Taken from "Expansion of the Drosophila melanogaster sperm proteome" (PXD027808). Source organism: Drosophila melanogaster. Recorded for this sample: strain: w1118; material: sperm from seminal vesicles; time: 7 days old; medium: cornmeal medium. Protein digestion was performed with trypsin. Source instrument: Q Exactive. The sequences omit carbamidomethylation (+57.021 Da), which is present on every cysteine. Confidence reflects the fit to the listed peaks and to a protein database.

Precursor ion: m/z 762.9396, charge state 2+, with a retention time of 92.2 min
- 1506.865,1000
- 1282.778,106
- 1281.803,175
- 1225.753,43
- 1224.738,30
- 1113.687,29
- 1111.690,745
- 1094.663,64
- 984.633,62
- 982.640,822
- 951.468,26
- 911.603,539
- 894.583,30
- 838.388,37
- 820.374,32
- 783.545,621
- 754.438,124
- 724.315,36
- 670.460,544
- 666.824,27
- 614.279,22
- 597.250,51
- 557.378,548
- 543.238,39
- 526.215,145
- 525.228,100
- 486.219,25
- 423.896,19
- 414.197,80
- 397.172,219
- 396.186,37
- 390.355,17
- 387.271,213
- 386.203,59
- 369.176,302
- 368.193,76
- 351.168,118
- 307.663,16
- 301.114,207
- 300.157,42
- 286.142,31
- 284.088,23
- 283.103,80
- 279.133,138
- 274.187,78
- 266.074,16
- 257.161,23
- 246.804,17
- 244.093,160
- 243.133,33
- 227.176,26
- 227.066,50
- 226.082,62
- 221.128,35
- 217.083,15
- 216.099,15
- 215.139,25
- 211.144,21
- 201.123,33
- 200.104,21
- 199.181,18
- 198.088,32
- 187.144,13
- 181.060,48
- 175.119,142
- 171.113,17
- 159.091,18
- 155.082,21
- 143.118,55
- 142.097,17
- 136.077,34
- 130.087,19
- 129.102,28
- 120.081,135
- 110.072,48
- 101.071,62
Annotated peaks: 175.12: y(1) | 274.19: y(2) | 387.27: y(3) | 557.38: y(5) | 670.46: y(6) | 783.55: y(7) | 911.60: y(8) | 982.64: y(9) | 1111.69: y(10) | 244.09: b(2) | 301.11: b(3) | 414.20: b(4) | 543.24: b(5) | 614.28: b(6) | 257.16: y(2)-NH3 | 894.58: y(8)-NH3 | 1094.66: y(10)-NH3 | 226.08: b(2)-H2O | 227.07: b(2)-NH3 | 283.10: b(3)-H2O | 284.09: b(3)-NH3 | 396.19: b(4)-H2O | 397.17: b(4)-NH3 | 525.23: b(5)-H2O | 526.22: b(5)-NH3 | 597.25: b(6)-NH3 | 838.39: b(8)-NH3 | 951.47: b(9)-NH3 | 101.07: a(1) | 216.10: a(2) | 386.20: a(4) | 143.12: int(GL-CO) | 171.11: int(GL) | 199.18: int(LL-CO) | 200.10: int(AQ) | 215.14: int(LE-CO) | 227.18: int(LL) | 243.13: int(LE) | 286.14: int(DGL) | 300.16: int(GLE)
Call: QDGLEAQLLGIIVR, confident
Formula: C67H117N19O21; Theoretical neutral mass: 1523.8671 Da; Mass error: -1.6 ppm; Matched intensity: 68%